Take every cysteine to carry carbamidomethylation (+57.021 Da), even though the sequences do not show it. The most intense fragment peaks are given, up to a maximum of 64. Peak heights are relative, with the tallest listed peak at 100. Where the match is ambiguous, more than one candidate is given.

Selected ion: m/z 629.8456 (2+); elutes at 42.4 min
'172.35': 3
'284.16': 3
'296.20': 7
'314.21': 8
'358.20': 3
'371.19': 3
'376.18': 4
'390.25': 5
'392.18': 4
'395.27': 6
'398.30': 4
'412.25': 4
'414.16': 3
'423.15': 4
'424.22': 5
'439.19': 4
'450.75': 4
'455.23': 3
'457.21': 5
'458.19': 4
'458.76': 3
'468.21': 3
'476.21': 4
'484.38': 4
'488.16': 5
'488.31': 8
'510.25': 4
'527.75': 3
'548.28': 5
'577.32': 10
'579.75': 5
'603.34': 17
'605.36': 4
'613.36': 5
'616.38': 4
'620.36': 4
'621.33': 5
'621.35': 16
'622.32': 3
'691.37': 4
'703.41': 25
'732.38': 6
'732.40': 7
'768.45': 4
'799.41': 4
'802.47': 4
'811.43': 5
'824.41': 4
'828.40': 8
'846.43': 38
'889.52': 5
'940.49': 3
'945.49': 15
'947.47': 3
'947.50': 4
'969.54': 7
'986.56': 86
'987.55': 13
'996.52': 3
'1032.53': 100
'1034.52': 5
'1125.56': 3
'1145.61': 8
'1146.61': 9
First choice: IISVNEDVTLR
Confidence: secure, 99%
Other possibilities: none close
Modifications: none
Error: -12.9 ppm
Share of listed intensity explained: 43%
Bond coverage: 7 of 10
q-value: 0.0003
Protein match: Phosphatidate cytidylyltransferase, mitochondrial (TAMM41, Q96BW9)
Measured neutral mass: 1257.677 Da
Fragment assignments:
b3-H2O 296.20
b3 314.21
b4-H2O 395.27
y4 488.31
y5 603.34
parent-NH3++ 621.35
y6 732.40
y7-H2O 828.40
y7 846.43
y8 945.49
y9 1032.53
y10 1145.61
y10 M+1 1146.61

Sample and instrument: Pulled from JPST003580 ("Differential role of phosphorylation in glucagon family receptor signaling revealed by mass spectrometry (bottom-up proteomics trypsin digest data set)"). The sample is from Homo sapiens. Recorded for this sample: strain: FreeStyle 293-F; material: cells; treatment: glucagon (1-29); dose: 1 µM; time: 10 min. Digestion enzyme: trypsin.